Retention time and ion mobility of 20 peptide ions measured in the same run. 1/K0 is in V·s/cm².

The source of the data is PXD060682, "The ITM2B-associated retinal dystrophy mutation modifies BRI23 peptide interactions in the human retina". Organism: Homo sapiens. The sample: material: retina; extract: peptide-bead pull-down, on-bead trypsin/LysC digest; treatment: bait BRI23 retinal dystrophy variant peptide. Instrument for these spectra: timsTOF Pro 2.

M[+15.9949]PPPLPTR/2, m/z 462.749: 13.7 min, 1/K0 0.816
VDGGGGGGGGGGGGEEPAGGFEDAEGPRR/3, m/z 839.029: 13.9 min, 1/K0 0.934
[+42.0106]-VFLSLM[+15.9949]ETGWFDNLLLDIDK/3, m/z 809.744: 41.3 min, 1/K0 0.983
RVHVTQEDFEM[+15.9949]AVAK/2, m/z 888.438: 20.6 min, 1/K0 1.152
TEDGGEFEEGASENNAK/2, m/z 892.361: 10.4 min, 1/K0 1.071
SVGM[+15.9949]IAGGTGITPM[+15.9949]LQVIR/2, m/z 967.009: 40.8 min, 1/K0 1.174
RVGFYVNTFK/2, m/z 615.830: 23.2 min, 1/K0 0.951
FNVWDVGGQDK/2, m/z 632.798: 29.9 min, 1/K0 0.919
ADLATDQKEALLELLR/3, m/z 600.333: 40.3 min, 1/K0 0.890
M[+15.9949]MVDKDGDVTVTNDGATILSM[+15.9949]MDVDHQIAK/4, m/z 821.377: 38.6 min, 1/K0 1.048
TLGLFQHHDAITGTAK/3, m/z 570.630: 20.7 min, 1/K0 0.874
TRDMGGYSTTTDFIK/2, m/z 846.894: 21.2 min, 1/K0 1.089
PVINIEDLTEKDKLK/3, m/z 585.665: 29.9 min, 1/K0 0.858
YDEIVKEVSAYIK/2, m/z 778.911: 35.4 min, 1/K0 1.106
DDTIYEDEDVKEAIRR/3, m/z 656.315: 20.2 min, 1/K0 0.916
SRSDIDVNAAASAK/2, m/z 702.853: 10.1 min, 1/K0 1.024
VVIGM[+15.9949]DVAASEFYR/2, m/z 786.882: 41.0 min, 1/K0 1.055
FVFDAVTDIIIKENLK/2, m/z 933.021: 42.3 min, 1/K0 1.209
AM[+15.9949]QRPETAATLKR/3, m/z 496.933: 8.7 min, 1/K0 0.797
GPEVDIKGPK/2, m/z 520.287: 11.3 min, 1/K0 0.881